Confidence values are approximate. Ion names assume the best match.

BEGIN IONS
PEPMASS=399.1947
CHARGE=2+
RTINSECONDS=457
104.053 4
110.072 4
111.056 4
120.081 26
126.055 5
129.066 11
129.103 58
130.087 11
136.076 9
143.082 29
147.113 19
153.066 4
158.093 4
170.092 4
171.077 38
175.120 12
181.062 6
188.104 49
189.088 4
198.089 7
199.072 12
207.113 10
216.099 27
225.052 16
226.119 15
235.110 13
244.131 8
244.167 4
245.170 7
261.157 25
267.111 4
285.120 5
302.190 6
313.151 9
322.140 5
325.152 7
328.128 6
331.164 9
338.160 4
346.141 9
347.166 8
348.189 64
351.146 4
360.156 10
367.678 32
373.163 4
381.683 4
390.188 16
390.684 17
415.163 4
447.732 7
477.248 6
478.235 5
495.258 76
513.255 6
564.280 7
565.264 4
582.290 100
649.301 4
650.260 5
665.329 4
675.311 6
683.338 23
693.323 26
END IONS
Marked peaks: 147.113: y1, 261.157: y2, 348.189: y3, 495.258: y4, 582.290: y5, 683.338: y6, 216.099: b2, 129.103: y1-H2O, 130.087: y1-NH3, 244.131: y2-NH3, 331.164: y3-NH3, 477.248: y4-H2O, 478.235: y4-NH3, 564.280: y5-H2O, 565.264: y5-NH3, 665.329: y6-H2O, 198.089: b2-H2O, 199.072: b2-NH3, 285.120: b3-H2O, 188.104: a2, 390.188: precursor-H2O++, 390.684: precursor-NH3++, 171.077: internal-TS-H2O, 189.088: internal-TS, 207.113: internal-SF-CO, 235.110: internal-SF, 322.140: internal-SFS, 120.081: F immonium
Best hit: NTSFSNK
Confidence in the match: 99%
PTMs: none; Calculated monoisotopic mass: 796.3715 Da; Precursor mass error: +4.2 ppm; Share of listed intensity explained: 68%; Bonds covered: 6 of 6; Protein match: HMGL-like domain protein (DVU_0398, Q72F17); Protein positions: 430-436; Measured neutral mass: 796.375 Da

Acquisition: Organisms in this study: Nitratidesulfovibrio vulgaris str. Hildenborough and Methanococcus maripaludis S2. Sample details: material: whole cells; medium: CCMA medium, anaerobic, 37 °C; time: stationary phase. The protease here was trypsin. Mass spectrometer Orbitrap Exploris 480, fragmentation HCD.